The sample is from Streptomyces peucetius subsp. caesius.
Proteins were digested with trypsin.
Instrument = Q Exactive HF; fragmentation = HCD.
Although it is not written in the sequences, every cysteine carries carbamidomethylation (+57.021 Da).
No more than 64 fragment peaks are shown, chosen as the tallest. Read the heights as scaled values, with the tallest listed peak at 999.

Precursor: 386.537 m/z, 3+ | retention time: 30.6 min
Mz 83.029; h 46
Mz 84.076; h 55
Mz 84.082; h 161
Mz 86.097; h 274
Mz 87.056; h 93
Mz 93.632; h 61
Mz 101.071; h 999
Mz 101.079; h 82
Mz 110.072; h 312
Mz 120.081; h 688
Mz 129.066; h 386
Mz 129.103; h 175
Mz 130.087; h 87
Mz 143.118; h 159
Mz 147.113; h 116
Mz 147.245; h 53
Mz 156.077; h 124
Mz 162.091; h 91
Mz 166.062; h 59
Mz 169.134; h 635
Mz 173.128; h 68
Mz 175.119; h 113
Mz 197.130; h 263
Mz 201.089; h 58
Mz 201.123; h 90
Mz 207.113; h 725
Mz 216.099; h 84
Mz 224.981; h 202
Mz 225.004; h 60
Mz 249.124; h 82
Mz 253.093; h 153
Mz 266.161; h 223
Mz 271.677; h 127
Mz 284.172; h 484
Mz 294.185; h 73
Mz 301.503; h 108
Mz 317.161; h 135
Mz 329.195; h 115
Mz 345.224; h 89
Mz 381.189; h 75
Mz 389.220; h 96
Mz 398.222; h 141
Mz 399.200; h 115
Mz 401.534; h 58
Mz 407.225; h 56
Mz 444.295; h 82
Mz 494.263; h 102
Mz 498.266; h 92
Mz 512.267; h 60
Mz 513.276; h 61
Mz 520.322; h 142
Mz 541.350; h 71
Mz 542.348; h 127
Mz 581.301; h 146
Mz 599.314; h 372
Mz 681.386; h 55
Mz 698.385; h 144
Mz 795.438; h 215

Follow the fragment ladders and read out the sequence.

Precursor m/z 386.537, charge 3+, neutral mass 1156.589 Da.

y series, C-terminal residue first, counted from water plus a proton (19.018):
y1 147.113: +128.095 = K
y2 284.172: +137.059 = H
y3 399.200: +115.028 = D
y4 498.266: +99.066 = V
y5 599.314: +101.048 = T
y6 698.385: +99.071 = V
y7 795.438: +97.053 = P
MH+ minus the last y ion: 362.16 = residues left unassigned

Series: b; read from: N-terminus; start: a proton (1.007):
b? 129.066: +128.059 = possibly Q, or A + G
b? 216.099: +87.033 = S

From b 216.099, y 795.438 and the neutral mass: 147.07 = F

These steps get as far as (128.059 Da)SFPVTVDHK, leaving the gaps open.

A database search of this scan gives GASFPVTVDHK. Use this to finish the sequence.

- GA: calculated 128.059, observed 128.059
Whole peptide: calculated 1156.588 Da, measured 1156.589.

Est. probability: 99%
Assignments:
| m/z | ion |
|---|---|
| 101.071 | a2 |
| 120.081 | Imm-F |
| 169.134 | int. PV-CO |
| 284.172 | y2 |
| 129.066 | b2 |
| 599.314 | y5 |
| 110.072 | Imm-H |
| 197.130 | int. PV |
| 266.161 | y2-H2O |
| 795.438 | y7 |
| 129.103 | y1-H2O |
| 84.082 | Imm-K-NH3 |
| 253.093 | int. DH |
| 581.301 | y5-H2O |
| 698.385 | y6 |
| 398.222 | y7^2 |
| 147.113 | y1 |
| 399.200 | y3 |
| 389.220 | y7-H2O^2 |
| 498.266 | y4 |
| 201.123 | int. VT |
| 130.087 | y1-NH3 |
| 216.099 | b3 |
| 381.189 | y3-H2O |
| 173.128 | int. VT-CO |